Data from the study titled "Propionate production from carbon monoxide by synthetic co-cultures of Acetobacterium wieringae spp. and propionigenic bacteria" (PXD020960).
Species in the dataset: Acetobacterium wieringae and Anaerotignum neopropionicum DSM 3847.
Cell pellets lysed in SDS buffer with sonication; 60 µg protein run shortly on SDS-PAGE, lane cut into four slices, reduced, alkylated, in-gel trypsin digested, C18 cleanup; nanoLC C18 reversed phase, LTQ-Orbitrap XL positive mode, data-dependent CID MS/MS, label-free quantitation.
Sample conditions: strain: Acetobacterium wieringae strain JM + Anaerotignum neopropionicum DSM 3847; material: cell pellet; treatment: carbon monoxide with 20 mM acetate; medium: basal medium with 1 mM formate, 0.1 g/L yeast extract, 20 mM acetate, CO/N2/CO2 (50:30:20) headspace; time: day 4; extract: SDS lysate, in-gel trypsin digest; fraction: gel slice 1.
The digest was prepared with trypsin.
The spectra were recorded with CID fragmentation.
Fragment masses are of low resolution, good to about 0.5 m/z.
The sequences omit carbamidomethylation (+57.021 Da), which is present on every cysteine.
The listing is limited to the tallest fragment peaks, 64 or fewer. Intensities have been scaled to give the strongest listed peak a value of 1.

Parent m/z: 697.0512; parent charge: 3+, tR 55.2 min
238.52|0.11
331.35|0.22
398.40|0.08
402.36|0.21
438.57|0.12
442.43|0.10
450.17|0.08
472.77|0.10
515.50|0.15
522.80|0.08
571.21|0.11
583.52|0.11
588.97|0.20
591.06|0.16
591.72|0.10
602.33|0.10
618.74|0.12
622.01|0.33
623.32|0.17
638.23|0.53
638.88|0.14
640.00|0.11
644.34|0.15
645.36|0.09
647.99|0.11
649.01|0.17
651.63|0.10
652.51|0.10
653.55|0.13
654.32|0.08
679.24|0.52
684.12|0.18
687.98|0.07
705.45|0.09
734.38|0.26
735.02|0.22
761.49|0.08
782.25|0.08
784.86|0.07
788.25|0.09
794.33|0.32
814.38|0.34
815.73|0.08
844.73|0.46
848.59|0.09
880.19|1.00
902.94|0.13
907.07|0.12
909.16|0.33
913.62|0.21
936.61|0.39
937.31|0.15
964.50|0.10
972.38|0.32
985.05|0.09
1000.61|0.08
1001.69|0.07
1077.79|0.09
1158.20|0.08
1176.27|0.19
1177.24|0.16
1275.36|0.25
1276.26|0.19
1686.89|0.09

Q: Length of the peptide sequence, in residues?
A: 20 amino acid residues.

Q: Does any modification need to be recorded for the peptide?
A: No modifications to list.

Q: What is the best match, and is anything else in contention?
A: {"IYDMVTADPAVVLGEIALAK": "secure"}

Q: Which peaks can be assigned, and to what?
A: y3 (331.35); y4 (402.36); y5 (515.50); b11^2+ (588.97); y12^2+ (591.06); b5 (622.01); b12^2+ (638.23); y6 (644.34); y14^2+ (684.12); y15^2+ (734.38); b15^2+ (788.25); b7 (794.33); y8 (814.38); b16^2+ (844.73); b17^2+ (880.19); y18^2+ (907.07); b8 (909.16); y9 (913.62); b18^2+ (936.61); b19^2+ (972.38); b12 (1275.36); b12 iso1 (1276.26)